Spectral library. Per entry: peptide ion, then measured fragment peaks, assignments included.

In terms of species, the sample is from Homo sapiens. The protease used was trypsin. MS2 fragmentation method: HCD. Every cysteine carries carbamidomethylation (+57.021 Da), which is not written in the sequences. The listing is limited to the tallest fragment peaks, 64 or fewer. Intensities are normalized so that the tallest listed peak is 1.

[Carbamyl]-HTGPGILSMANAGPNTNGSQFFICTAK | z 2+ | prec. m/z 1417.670
110.071 / 0.09 imm(H)
129.102 / 0.11 y1-H2O+
138.054 / 0.18
147.112 / 0.13 y1+
153.076 / 0.10 a1+
181.071 / 0.14 b1+
204.086 / 0.18
218.149 / 0.13 y2+
274.092 / 0.10
282.118 / 0.12 b2+
319.197 / 0.33 y3+
339.140 / 0.10 b3+
366.139 / 0.10
476.187 / 0.53
479.227 / 1.00 y4+
493.214 / 0.09 b5+
561.276 / 0.45
563.293 / 0.15
578.304 / 0.12 a6+
589.271 / 0.74
592.311 / 0.44 y5+
606.298 / 0.24 b6+
676.377 / 0.15
702.355 / 0.48
719.381 / 0.21 b7+
739.378 / 0.40 y6+
771.377 / 0.19
789.390 / 0.17
886.448 / 0.29 y7+
902.415 / 0.18
920.429 / 0.12
965.481 / 0.10
991.464 / 0.22
1008.489 / 0.13 b10+
1014.504 / 0.14 y8+
1079.523 / 0.09
1101.534 / 0.10 y9+
1105.505 / 0.17 b11-NH3+
1122.535 / 0.10 b11+
1150.561 / 0.14
1158.555 / 0.26 y10+
1176.545 / 0.28 b12-NH3+
1193.570 / 0.13 b12+
1207.581 / 0.09
1233.569 / 0.14 b13-NH3+
1248.613 / 0.11
1272.604 / 0.13 y11+
1277.612 / 0.15
1327.650 / 0.09
1328.135 / 0.09
1373.646 / 0.10 y12+
1374.683 / 0.17
1387.138 / 0.20
1396.143 / 0.74
1400.158 / 0.12
1400.625 / 0.35
1409.133 / 0.61
1584.744 / 0.25 y14+
1641.765 / 0.46 y15+
1712.799 / 0.20 y16+
1826.839 / 0.17 y17+
1897.886 / 0.15 y18+
2115.960 / 0.14 y20+
2229.050 / 0.11 y21+
Confidence: 99%

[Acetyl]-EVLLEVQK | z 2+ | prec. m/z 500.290
110.072 / 0.03
118.507 / 0.02
129.066 / 0.06
129.102 / 0.25 y1-H2O+
130.051 / 0.02
130.087 / 0.16 y1-NH3+
136.077 / 0.03
137.909 / 0.02
144.065 / 0.31 a1+
147.113 / 0.24 y1+
155.375 / 0.02
172.060 / 0.52 b1+
175.119 / 0.04
178.691 / 0.03
183.113 / 0.08
185.165 / 0.67 int(VL-CO)
199.181 / 0.14 int(LL-CO)
211.108 / 0.08 int(EV-H2O)
213.159 / 0.25 int(VL)
215.139 / 0.04
227.176 / 0.15 int(LL)
228.134 / 0.23 int(VQ)
229.118 / 0.03 int(EV)
239.149 / 0.07
240.134 / 0.08
243.133 / 0.52 a2+
257.161 / 0.26 y2-H2O+
258.144 / 0.40 y2-NH3+
271.129 / 0.99 b2+
275.171 / 0.26 y2+
275.198 / 0.03
297.805 / 0.04
326.245 / 0.04 int(VLL)
342.201 / 0.08 int(LEV)
356.218 / 0.24 a3+
357.171 / 0.03
374.240 / 0.44 y3+
384.212 / 0.20 b3+
389.383 / 0.04
432.162 / 0.16
455.286 / 0.05 int(VLLE)
460.896 / 0.04
468.246 / 0.04
485.271 / 0.20 y4-H2O+
503.281 / 0.46 y4+
616.367 / 1.00 y5+
712.980 / 0.05
729.449 / 0.55 y6+
857.698 / 0.04
1020.363 / 0.04
1029.404 / 0.05
Confidence: 99%

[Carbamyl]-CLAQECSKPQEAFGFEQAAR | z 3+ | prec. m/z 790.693
172.072 / 0.07
175.119 / 0.17 y1+
176.048 / 0.24 a1+
200.139 / 0.17
204.044 / 0.77 b1+
212.103 / 0.07
225.123 / 0.07
226.118 / 0.27 int(PQ)
242.150 / 0.40
258.110 / 0.06 int(QE)
267.108 / 0.08
272.171 / 0.17
274.123 / 0.07
313.186 / 0.16 int(LAQ)
317.127 / 0.68 b2+
358.136 / 0.06
388.165 / 0.29 b3+
457.205 / 0.09
483.769 / 0.25
574.292 / 0.09 y5+
576.315 / 0.17
645.266 / 0.09 b5+
648.634 / 0.06
662.896 / 0.18
673.581 / 0.06
675.826 / 0.22 y12++
689.401 / 0.08
713.717 / 0.16
721.356 / 0.10 y6+
739.874 / 0.18 y13++
759.807 / 0.07
778.382 / 0.46 y7+
780.893 / 0.06
783.394 / 0.09 y14++
784.372 / 0.07
808.379 / 0.18
818.397 / 0.06
834.362 / 0.07
863.402 / 0.19 y15++
864.391 / 0.14
866.902 / 0.08
881.912 / 0.28
917.429 / 1.00
925.442 / 0.27 y8+
927.929 / 0.28 y16++
934.438 / 0.06
947.422 / 0.08
950.509 / 0.19
966.528 / 0.20
972.930 / 0.08
983.446 / 0.20 y17-NH3++
983.943 / 0.29 y17-NH3++ 13C
989.938 / 0.07
991.960 / 0.49 y17++
994.389 / 0.09
996.484 / 0.19 y9+
997.502 / 0.07
1027.470 / 0.56 y18++
1038.005 / 0.06
1040.060 / 0.06
1084.013 / 0.22 y19++
1084.520 / 0.33 y19++ 13C
1107.475 / 0.08
1350.637 / 0.36 y12+
Confidence: 99%